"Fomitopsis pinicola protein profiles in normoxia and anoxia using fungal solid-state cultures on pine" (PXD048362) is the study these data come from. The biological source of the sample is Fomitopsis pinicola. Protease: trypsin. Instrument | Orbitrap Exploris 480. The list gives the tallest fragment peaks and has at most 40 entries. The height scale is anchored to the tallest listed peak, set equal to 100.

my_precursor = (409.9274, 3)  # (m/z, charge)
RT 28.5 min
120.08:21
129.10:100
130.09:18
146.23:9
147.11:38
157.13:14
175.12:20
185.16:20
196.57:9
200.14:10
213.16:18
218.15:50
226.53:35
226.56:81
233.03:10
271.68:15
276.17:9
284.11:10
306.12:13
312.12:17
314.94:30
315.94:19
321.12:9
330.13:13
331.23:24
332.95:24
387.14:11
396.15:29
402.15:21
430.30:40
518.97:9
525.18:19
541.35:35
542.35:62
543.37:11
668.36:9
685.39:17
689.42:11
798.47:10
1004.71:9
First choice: KKELDALVIAK
ID confidence: toss-up
Alternatives: KKELDALVLAK (toss-up)
Peak annotations for the leading candidate: 147.11 [y1]; 218.15 [y2]; 331.23 [y3]; 430.30 [y4]; 129.10 [b2++]; 685.39 [b6]; 798.47 [b7]; 130.09 [y1-NH3]; 200.14 [y2-H2O]; 668.36 [b6-NH3]